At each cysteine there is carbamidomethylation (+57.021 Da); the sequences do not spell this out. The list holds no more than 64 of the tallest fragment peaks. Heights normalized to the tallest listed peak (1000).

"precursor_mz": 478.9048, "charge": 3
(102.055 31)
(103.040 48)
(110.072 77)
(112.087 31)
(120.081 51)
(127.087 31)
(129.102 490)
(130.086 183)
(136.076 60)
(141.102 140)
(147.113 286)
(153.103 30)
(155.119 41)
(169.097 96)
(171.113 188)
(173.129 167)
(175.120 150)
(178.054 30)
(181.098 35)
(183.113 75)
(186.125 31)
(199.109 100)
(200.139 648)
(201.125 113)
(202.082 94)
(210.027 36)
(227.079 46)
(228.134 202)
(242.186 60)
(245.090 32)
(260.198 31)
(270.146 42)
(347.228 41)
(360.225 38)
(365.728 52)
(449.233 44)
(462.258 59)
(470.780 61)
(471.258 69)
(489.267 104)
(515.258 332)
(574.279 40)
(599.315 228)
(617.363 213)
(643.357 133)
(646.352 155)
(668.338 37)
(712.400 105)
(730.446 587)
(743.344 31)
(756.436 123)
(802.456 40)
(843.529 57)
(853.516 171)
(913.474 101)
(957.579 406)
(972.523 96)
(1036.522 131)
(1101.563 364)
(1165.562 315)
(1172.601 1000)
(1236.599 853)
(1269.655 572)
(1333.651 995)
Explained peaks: 102.055 = imm E | 112.087 = imm R-NH3 | 171.113 = a2 | 175.120 = y1 | 181.098 = b2-H2O | 199.109 = b2 | 270.146 = b3 | 574.279 = y10-H2O 2+ | 646.352 = y6 | 802.456 = y7 | 972.523 = y9-CH4SO | 1036.522 = y9 | 1101.563 = y10-CH4SO | 1165.562 = y10 | 1172.601 = y11-CH4SO | 1236.599 = y11 | 1269.655 = y12-CH4SO | 1333.651 = y12
Best hit: TPAEM[Oxidation]SRPATTTR
Estimated confidence: confident, 99%
Modifications: oxidation on M5
Calculated monoisotopic mass: 1433.6933 Da
Matched intensity: 46%
Bond coverage: 7 of 12
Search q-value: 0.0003
Neutral mass: 1433.693 Da

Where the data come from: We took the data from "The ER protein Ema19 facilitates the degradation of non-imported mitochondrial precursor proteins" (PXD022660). Organisms in this study: Chlamydomonas reinhardtii and Saccharomyces cerevisiae. For digestion, trypsin was used. Instrument for these spectra: Q Exactive HF. Note that fragments of known charge are reported as if singly charged.